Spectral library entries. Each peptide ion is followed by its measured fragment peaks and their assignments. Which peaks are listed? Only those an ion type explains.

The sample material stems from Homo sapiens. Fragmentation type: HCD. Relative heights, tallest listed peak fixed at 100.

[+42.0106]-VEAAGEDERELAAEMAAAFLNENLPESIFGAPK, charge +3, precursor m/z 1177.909
(1856.846,6) [b18]; (1714.780,6) [b16]; (1528.806,8) [y14]; (1512.699,18) [b14]; (1415.719,13) [y13]; (1383.640,21) [b13]; (1312.604,36) [b12]; (1301.685,5) [y12]; (1294.591,5) [b12-H2O]; (1241.571,34) [b11];
(1172.647,15) [y11]; (1128.487,30) [b10]; (1058.600,13) [y10]; (999.445,7) [b9]; (945.508,100) [y9]; (857.888,12) [b16++]; (822.368,11) [b15++]; (756.848,34) [b14++]; (719.411,15) [y7]; (692.325,47) [b13++];
(656.807,79) [b12++]; (632.383,9) [y6]; (621.289,29) [b11++]; (564.744,11) [b10++]; (519.295,52) [y5]; (471.220,10) [int LNEN]; (470.225,5) [b5]; (413.205,20) [b4]; (403.167,7) [int AAEM]; (372.225,44) [y4];
(358.136,6) [int NEN]; (342.167,31) [b3]; (332.130,8) [int AEM]; (315.204,13) [y3]; (314.134,6) [int PES]; (296.126,12) [int PES-H2O]; (274.124,7) [int MAA]; (272.126,13) [int EAA]; (271.130,21) [b2]; (244.167,82) [y2];
(244.093,6) [int NE]; (227.104,17) [int PE]; (226.156,22) [y2-H2O]; (226.083,5) [int NE-H2O]; (201.088,12) [int EA]; (199.108,5) [int PE-CO]; (147.113,10) [y1]; (143.082,7) [int AA]; (142.087,6) [b1]; (130.087,7) [y1-NH3];
(129.103,18) [y1-H2O]; (120.081,14) [imm F]
Match confidence: 0.99